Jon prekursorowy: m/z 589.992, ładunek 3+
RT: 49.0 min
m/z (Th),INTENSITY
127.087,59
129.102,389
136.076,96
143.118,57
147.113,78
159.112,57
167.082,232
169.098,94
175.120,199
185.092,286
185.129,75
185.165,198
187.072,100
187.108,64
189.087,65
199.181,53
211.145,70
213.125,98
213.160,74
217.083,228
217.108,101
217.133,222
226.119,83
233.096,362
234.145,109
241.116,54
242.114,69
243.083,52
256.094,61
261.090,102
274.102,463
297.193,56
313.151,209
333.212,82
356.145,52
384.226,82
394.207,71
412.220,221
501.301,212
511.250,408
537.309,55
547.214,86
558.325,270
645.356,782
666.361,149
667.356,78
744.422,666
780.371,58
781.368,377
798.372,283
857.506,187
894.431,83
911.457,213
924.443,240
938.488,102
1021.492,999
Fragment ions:
y7: 645.356
y8: 744.422
y1-H2O: 129.102
b8: 798.372
y6: 558.325
b9: 911.457
y5: 501.301
internal-SGPA: 313.151
y9: 857.506
y2: 234.145
internal-GPA: 226.119
b9-NH3: 894.431
y3: 333.212
y1: 147.113
b2: 185.129
internal-SGP: 242.114
b8-H2O: 780.371
Assignment: LANGQQGEIIVSGPAVSK
Assignment confidence: firm
Mods: none
Molecular formula: C76H130N22O26
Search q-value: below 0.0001
Species: Streptococcus mutans
Order not fixed by the main ion series: L1-A2, N3-E8, P14-A15

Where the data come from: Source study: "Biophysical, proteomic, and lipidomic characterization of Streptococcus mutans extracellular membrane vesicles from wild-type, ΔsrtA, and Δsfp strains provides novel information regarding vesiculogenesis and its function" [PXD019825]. The sample comes from Streptococcus mutans serotype C. Recorded for this sample: material: cytoplasmic membrane; medium: Terleckyj defined medium; genotype: srtA deletion. Proteins were cut into peptides with trypsin. The mass spectrometer was Q Exactive HF.